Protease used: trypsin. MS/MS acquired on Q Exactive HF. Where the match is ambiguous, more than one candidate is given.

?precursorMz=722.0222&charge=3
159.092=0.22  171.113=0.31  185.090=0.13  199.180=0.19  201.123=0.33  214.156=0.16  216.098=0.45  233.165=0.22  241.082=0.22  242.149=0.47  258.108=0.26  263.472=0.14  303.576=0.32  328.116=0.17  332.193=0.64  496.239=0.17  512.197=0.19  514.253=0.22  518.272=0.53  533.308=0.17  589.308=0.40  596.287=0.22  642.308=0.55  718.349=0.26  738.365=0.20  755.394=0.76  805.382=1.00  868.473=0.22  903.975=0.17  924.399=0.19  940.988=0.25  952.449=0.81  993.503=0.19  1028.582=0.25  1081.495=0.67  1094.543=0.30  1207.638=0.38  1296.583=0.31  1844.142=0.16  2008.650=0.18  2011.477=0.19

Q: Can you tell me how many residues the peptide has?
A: Number of residues: 19.

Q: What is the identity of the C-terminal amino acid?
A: K, that is, lysine.

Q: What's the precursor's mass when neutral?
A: 2163.045 Da, i.e. (m/z − 1.00728) × 3.

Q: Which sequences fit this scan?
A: LQEEAALLSQEFSEAWGQK (prob. 99%)

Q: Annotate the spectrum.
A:
332.193,y3
518.272,y4
589.308,y5
718.349,y6
805.382,y7
952.449,y8
1081.495,y9
1296.583,y11
242.149,b2
642.308,b6
755.394,b7
868.473,b8
738.365,b7-NH3
214.156,a2
201.123,internal-LS
216.098,internal-SQ
258.108,internal-QE
159.092,immonium W

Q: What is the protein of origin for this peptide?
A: Angiotensin-converting enzyme (ACE, P12820), residues 82 to 100.

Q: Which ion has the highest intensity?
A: That's y7 at m/z 805.382, in other words the last 7 residues (SEAWGQK), charge 1+.

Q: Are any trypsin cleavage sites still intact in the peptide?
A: No missed sites.